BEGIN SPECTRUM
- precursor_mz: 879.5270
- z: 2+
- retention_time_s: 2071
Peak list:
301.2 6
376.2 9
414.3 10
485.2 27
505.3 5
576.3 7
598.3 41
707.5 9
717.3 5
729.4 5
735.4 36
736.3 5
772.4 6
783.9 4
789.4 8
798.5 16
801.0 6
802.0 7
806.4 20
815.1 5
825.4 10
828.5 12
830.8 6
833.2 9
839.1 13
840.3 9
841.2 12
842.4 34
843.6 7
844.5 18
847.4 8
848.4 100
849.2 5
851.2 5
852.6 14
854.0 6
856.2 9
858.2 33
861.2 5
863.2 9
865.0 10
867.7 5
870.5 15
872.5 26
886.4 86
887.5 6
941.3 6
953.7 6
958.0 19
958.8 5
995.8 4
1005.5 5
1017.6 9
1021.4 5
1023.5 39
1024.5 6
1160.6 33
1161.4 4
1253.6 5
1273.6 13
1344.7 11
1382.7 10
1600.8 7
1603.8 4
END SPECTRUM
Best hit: [TMT6plex]-AIAIHHPNVAEK[TMT6plex], probability 99%
Mods: a TMT 6/10/11-plex tag on the N-terminus and a TMT 6/10/11-plex tag on K12
Precursor error: +2.3 ppm
Bond coverage: 10 of 11
Source protein: Protease 1 (P15636)
Location: 349-360
Taxon: Achromobacter lyticus
Neutral mass: 1757.039 Da
Specificity: one end was not made by the enzyme
What each peak is: 301.2: b1; 376.2: y1; 414.3: b2; 485.2: b3; 505.3: y2; 576.3: y3; 598.3: b4; 707.5: a5; 717.3: b5-H2O; 729.4: y11 2+; 735.4: b5; 736.3: b5 13C; 772.4: y5-NH3; 789.4: y5; 844.5: a6; 870.5: precursor-H2O 2+; 872.5: b6; 886.4: y6; 887.5: y6 13C; 1005.5: y7-H2O; 1023.5: y7; 1024.5: y7 13C; 1160.6: y8; 1161.4: y8 13C; 1253.6: b10; 1273.6: y9; 1344.7: y10; 1382.7: b11

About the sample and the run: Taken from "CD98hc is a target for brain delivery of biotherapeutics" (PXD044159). The sample under study is from Homo sapiens. The digesting enzyme was trypsin. The instrument was Orbitrap Fusion, and the fragmentation method was CID. Fragments were measured at unit resolution, so match them within 0.5 m/z.